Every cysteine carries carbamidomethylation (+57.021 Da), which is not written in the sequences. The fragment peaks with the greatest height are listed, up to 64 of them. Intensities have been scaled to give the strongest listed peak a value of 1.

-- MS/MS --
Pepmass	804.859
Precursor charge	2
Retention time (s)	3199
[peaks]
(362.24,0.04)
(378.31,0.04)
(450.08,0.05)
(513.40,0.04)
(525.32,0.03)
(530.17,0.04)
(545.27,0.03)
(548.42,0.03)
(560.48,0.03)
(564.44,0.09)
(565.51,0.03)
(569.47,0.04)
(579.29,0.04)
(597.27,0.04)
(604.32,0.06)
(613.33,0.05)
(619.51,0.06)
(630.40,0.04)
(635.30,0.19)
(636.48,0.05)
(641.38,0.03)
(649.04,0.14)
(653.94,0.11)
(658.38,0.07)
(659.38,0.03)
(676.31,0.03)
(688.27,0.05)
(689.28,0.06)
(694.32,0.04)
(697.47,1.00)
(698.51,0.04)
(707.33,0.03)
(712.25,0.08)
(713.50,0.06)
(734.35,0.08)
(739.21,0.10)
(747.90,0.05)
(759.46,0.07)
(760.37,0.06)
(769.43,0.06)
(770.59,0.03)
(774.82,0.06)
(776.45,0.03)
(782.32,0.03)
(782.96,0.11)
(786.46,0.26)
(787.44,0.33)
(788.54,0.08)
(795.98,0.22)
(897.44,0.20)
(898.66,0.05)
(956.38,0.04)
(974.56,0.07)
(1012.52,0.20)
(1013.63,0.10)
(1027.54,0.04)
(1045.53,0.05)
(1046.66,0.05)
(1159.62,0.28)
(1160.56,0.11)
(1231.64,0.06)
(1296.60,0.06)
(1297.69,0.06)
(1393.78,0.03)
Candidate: GGTPHFDYVAGECAK
How sure: very strong
Modifications: only the fixed ones | Elemental formula: C70H101N19O23S | Calculated mass: 1607.7038 Da | Backbone bonds with an ion: 11 of 14 | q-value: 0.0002 | Taxon: Myxococcus xanthus | Observed mass: 1607.703 Da
Peak annotations:
- y3, 378.31
- y5, 564.44
- y5 M+1, 565.51
- b6-H2O, 579.29
- b6, 597.27
- y6, 635.30
- y6 M+1, 636.48
- y11 2+, 649.04
- b7-H2O, 694.32
- y12 2+, 697.47
- b7, 712.25
- y7, 734.35
- y13 2+, 747.90
- y14 2+, 776.45
- parent-H2O 2+, 795.98
- y8, 897.44
- b9-H2O, 956.38
- b9, 974.56
- y9, 1012.52
- y9 M+1, 1013.63
- b10-H2O, 1027.54
- b10, 1045.53
- y10, 1159.62
- y10 M+1, 1160.56
- b12, 1231.64
- y11, 1296.60
- y11 M+1, 1297.69
- y12, 1393.78

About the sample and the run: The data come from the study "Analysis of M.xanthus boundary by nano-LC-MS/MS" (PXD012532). Taxon: Myxococcus xanthus DK 1622. Recorded for this sample: strain: DK1622; material: colony cells from interaction zone; medium: CTT agar (1.5%); pairing: wild type with wild type (non-boundary); genotype: wild type. Digestion enzyme: trypsin. Acquisition details: instrument LTQ Orbitrap Velos, fragmentation CID. Fragment tolerance: 0.5 m/z.